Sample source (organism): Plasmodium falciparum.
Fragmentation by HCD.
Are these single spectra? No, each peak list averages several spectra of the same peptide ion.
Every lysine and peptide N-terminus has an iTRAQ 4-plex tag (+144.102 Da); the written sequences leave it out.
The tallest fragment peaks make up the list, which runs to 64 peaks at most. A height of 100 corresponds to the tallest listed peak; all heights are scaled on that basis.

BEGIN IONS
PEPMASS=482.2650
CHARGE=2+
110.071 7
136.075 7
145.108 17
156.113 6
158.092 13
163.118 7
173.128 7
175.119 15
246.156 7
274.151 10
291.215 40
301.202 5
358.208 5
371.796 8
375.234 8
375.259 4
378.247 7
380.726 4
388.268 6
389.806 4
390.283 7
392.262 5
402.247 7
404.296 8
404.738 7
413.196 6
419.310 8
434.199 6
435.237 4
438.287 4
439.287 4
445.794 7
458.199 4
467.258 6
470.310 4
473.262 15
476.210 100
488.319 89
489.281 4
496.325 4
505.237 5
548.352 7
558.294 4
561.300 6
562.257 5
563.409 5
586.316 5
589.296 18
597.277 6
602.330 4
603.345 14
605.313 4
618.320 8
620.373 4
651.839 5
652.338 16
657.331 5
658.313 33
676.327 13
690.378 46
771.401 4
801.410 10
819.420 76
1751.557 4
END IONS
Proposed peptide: ESDISLR
Reliability: 0.99
Modified residues: only the fixed ones | Bonds covered: 6 of 6 | Residues the ladder does not order: none
Identified fragments: 175.12 = y(1), 375.23 = y(3), 488.32 = y(4), 603.35 = y(5), 690.38 = y(6), 274.15 = b(1), 476.21 = b(3), 589.30 = b(4), 676.33 = b(5), 158.09 = y(1)-NH3, 358.21 = y(3)-NH3, 470.31 = y(4)-H2O, 586.32 = y(5)-NH3, 458.20 = b(3)-H2O, 658.31 = b(5)-H2O, 771.40 = b(6)-H2O, 246.16 = a(1), 561.30 = a(4), 473.26 = parent-H2O++, 145.11 = tag ion